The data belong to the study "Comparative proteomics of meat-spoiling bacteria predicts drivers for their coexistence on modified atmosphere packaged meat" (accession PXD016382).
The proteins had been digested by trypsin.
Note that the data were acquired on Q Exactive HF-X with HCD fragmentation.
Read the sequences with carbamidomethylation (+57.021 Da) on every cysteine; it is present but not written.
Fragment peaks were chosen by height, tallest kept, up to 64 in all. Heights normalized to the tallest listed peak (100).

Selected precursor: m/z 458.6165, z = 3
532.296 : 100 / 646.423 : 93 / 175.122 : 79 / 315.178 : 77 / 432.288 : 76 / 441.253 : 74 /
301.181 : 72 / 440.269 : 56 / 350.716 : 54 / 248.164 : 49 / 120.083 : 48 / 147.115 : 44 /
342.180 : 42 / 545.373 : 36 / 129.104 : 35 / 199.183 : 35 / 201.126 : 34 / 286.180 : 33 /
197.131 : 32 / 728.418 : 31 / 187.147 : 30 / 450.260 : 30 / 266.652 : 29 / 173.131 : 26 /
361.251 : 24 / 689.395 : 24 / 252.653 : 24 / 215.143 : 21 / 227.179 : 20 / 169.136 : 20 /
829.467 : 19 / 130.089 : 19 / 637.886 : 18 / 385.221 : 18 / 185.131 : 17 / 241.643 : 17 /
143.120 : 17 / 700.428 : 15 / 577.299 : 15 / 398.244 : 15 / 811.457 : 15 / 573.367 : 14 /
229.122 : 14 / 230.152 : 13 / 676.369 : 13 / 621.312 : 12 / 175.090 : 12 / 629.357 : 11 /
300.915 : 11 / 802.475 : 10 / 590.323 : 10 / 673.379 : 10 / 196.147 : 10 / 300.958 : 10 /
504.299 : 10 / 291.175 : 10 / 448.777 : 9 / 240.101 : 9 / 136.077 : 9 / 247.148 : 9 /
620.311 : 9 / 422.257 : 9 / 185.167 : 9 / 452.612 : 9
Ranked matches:
1. VERFPVTIALTK (confident, 99%)
Mods: none
Molecular formula: C64H108N16O17
Theoretical neutral mass: 1372.8078 Da
Precursor mass error: +14.4 ppm
Share of listed intensity explained: 57%
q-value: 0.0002
Observed mass: 1372.828 Da
What each peak is:
b4: 532.296
y6: 646.423
b5 2+: 315.178
y4: 432.288
y2: 248.164
Imm-F: 120.083
y1: 147.115
y5: 545.373
y1-H2O: 129.104
a2: 201.126
int. TIA: 286.180
int. PV: 197.131
b6: 728.418
int. TI-CO: 187.147
b4 2+: 266.652
y3: 361.251
int. TI: 215.143
int. PV-CO: 169.136
b7: 829.467
y1-NH3: 130.089
y11 2+: 637.886
b3: 385.221
int. IA: 185.131
a6: 700.428
b7-H2O: 811.457
y10 2+: 573.367
b2: 229.122
y2-H2O: 230.152
b5: 629.357
a4: 504.299
prec-H2O 3+: 452.612